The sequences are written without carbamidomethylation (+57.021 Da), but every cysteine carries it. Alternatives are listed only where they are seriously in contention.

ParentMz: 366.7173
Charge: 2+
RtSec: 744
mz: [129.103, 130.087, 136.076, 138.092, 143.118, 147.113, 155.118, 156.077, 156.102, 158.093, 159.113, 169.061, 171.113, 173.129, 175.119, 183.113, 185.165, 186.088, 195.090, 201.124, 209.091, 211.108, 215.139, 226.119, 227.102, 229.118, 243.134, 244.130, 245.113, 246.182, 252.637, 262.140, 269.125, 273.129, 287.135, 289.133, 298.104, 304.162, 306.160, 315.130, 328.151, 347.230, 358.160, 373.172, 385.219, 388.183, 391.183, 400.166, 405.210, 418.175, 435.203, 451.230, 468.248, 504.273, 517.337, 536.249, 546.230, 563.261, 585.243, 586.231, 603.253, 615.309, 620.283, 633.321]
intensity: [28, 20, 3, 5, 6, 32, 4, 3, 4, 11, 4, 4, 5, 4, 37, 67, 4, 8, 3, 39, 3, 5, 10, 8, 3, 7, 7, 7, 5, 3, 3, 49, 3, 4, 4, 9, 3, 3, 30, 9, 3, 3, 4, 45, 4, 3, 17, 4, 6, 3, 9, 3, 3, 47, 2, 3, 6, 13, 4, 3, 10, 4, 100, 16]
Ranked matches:
* QSGLTVK	strong
Chemical formula: C31H57N9O11 | Monoisotopic mass: 731.4178 Da | Mass error: +3.1 ppm | Backbone bonds with an ion: 4 of 6 | Protein: YcfA-like protein (Moth_0250, Q2RLV4) | Position in protein: 62-68 | Taxon: Moorella thermoacetica | Observed mass: 731.420 Da | Residues the ladder does not order: Q1-S2, G3-L4
Fragment annotation: 129.103 [y1-H2O], 130.087 [y1-NH3], 147.113 [y1], 246.182 [y2], 347.230 [y3], 517.337 [y5]

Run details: The sample is from Moorella thermoacetica ATCC 39073. Recorded for this sample: strain: ATCC 39073. Enzymatic digestion was performed using trypsin. Spectra from Orbitrap Fusion Lumos, fragmentation method HCD.